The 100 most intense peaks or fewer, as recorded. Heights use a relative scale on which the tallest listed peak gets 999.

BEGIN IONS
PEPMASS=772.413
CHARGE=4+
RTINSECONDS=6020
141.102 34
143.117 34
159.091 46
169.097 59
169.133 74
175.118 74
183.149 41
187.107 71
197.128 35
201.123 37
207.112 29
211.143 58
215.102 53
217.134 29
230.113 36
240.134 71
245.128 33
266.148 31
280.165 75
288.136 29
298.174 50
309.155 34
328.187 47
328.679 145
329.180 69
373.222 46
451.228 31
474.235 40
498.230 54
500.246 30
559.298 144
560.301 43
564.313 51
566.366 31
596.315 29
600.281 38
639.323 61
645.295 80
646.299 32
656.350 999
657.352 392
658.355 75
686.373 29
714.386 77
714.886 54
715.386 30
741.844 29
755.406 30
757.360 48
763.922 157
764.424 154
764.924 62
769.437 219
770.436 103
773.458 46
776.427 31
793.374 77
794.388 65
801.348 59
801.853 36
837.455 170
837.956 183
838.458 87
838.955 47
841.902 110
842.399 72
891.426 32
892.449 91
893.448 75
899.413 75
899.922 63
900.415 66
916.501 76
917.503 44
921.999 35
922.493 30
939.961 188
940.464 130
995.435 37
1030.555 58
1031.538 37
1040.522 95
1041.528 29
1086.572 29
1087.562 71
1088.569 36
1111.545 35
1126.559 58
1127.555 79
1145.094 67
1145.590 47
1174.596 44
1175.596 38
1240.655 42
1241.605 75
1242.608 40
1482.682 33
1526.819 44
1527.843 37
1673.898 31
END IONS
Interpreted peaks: 175.118 is y1 +R, 559.298 is y4 +PTW, 656.350 is y5 +P, 328.679 is y5++, 769.437 is y6 +L, 916.501 is y7 +F, 1030.555 is y8 +N, 1087.562 is y9 +G, 1174.596 is y10 +S, 266.148 is b5++, 714.386 is b13++, 1526.819 is b14 +V, 763.922 is b14++, 1673.898 is b15 +F, 837.455 is b15++, 686.373 is b20+++, 639.323 is y5-NH3, 755.406 is b14-NH3++, 141.102 is PA-CO internal, 169.097 is PA internal, 183.149 is PL-CO internal, 211.143 is PL internal, 217.134 is PF-CO internal, 230.113 is AAS internal, 240.134 is PAA internal, 245.128 is PF internal, 288.136 is MGV internal, 373.222 is KPF internal, 498.230 is PAASGN internal, 159.091 is immonium W, 329.180 is y5++ isotope, 560.301 is y4 isotope, 657.352 is y5 isotope, 658.355 is y5 2nd isotope, 714.886 is b13++ isotope, 715.386 is b13++ 2nd isotope, 764.424 is b14++ isotope, 764.924 is b14++ 2nd isotope, 770.436 is y6 isotope, 837.956 is b15++ isotope, 838.458 is b15++ 2nd isotope, 838.955 is b15++ 3rd isotope, 917.503 is y7 isotope, 1088.569 is y9 isotope, 1175.596 is y10 isotope
Proposed sequence: GTKPFKPLEQLMGVFPAASGNFLPPTWR
Assignment confidence: 0.99
Chemical formula: C146H220N36O36S | Calculated monoisotopic mass: 3085.6212 Da | Share of listed intensity explained: 60% | Bonds covered: 12 of 27 | Precursor neutral mass: 3085.623 Da | Order not shown by the fragments: G1-F5, K6-G13, P16-A18, P25-W27

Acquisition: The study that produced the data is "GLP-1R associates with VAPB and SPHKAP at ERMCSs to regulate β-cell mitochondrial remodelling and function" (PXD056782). The sample material stems from Rattus norvegicus. The proteins underwent trypsin digestion. Fragmentation was carried out by HCD, with Q Exactive as the instrument.